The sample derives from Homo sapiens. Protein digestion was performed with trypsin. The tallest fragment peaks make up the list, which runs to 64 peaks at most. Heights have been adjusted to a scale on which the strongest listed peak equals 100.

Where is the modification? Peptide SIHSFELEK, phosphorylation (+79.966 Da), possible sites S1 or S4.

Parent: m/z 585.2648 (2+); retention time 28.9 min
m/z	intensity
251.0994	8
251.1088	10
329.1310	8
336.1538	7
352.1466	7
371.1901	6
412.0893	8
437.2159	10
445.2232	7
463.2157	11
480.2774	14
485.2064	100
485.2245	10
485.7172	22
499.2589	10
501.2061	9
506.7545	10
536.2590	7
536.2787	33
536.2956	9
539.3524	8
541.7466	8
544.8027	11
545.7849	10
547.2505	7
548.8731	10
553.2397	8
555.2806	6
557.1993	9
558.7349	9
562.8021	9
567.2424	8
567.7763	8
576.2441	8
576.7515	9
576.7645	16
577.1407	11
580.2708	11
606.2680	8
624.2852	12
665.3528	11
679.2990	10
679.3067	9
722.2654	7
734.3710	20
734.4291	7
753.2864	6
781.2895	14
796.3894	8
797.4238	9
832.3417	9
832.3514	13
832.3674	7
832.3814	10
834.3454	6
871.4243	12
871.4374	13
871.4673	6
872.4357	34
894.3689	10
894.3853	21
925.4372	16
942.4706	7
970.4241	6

y7++ at 485.2064, y8++ at 541.7466 and y6+ at 832.3514 will fit S4 but will not fit S1. The residue carrying it is S4: SIHS[+79.9663]FELEK.

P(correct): 99%
Assignments:
665.3528 → y5+
832.3514 → y6+
485.2064 → y7++
541.7466 → y8++
781.2895 → b6+
894.3689 → b7+
734.3710 → y6-H3PO4+
871.4243 → y7-H3PO4+
796.3894 → b7-H3PO4+
925.4372 → b8-H3PO4+
463.2157 → b8-H3PO4++
536.2787 → precursor-H3PO4++
576.7515 → precursor-NH3++
557.1993 → internal-S[+79.9663]FEL